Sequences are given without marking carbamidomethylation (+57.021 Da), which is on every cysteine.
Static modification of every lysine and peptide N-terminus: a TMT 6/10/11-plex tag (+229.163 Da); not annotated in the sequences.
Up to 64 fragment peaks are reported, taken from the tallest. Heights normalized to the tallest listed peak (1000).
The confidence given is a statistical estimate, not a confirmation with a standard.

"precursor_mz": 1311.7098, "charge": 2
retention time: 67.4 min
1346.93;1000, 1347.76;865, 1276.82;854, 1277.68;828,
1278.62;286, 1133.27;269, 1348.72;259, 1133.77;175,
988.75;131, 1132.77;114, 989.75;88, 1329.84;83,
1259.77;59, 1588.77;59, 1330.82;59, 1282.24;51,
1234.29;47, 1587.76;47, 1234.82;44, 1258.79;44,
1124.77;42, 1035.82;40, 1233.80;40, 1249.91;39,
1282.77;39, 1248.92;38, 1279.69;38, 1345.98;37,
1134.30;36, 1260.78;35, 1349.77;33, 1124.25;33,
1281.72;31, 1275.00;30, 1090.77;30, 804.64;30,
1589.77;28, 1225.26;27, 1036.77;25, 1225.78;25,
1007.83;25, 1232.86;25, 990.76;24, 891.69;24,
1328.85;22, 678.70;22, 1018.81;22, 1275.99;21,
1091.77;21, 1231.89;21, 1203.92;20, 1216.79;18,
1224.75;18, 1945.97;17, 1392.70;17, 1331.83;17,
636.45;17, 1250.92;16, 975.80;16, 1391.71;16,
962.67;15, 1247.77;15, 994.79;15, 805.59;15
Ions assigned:
y5: 636.45
y7: 804.64
y8: 891.69
y11: 1090.77
y12: 1276.82
y15: 1587.76
b3: 678.70
b4: 1035.82
b5: 1132.77
b6: 1231.89
b7: 1346.93
y12-H2O: 1258.79
y12-NH3: 1259.77
b4-NH3: 1018.81
b7-H2O: 1328.85
b7-NH3: 1329.84
a4: 1007.83
a6: 1203.92
y7 isotope: 805.59
b4 isotope: 1036.77
y11 isotope: 1091.77
y12-NH3 isotope: 1260.78
y12 isotope: 1277.68
b7-NH3 isotope: 1330.82
b7 isotope: 1347.76
Proposed peptide: EYRKPVDWGAASPAVQSFR
Est. probability: 99%
Theoretical neutral mass: 2621.4120 Da; Precursor mass error: -2.7 ppm; Source protein: Gamma-crystallin S (CRYGS, P06504); Residues: 156-174; Observed mass: 2621.405 Da; Residues the ladder does not order: E1-R3, G9-A11, P13-A14, V15-R19

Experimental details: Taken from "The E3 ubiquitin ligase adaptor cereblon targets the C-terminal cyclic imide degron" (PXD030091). Species listed for the study: Homo sapiens and Bos taurus. Recorded for this sample: material: eye lens; extract: tryptic peptides, high-pH reversed-phase fraction; fraction: 4. The peptides result from digestion with trypsin. The instrument in this experiment was Orbitrap Fusion Lumos; ions were fragmented by CID. Low-resolution MS/MS; allow 0.5 m/z on fragment masses.